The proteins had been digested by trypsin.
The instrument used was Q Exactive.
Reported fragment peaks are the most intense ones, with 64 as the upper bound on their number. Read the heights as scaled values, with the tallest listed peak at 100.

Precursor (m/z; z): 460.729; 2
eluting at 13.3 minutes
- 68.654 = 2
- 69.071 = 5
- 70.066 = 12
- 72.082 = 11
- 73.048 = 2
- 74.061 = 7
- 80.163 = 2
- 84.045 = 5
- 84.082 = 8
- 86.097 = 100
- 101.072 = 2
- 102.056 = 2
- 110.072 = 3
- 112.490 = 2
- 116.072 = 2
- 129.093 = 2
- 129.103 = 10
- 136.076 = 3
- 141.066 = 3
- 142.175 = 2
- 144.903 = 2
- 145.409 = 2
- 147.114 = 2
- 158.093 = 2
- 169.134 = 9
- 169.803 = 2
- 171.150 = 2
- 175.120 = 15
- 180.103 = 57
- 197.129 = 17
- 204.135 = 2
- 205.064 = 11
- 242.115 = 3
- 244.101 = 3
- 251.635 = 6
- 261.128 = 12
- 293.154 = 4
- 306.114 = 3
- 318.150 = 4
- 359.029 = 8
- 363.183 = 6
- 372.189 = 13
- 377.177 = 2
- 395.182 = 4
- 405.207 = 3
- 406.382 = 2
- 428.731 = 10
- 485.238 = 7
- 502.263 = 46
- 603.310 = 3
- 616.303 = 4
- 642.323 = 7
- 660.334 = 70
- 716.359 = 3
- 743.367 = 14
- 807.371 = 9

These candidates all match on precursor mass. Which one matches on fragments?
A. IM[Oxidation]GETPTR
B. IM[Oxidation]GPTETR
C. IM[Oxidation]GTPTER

C, sequence IM[Oxidation]GTPTER. For the b and y ions, the match counts are 6 for A, 7 for B and 9 for C.

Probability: 99%
Assignments: 86.097 Imm-L/I | 660.334 y6 | 502.263 y4 | 197.129 b2-64 | 175.120 y1 | 743.367 y7-64 | 70.066 Imm-P | 261.128 b2 | 205.064 internal-M[Oxidation]G | 428.731 precursor-64^2 | 807.371 y7 | 642.323 y6-18 | 485.238 y4-17 | 74.061 Imm-T | 251.635 y4^2 | 84.045 Imm-E-18 | 395.182 y7-18^2 | 293.154 y5-18^2 | 318.150 b3 | 405.207 y3 | 603.310 y5 | 306.114 internal-M[Oxidation]GT | 102.056 Imm-E | 158.093 y1-17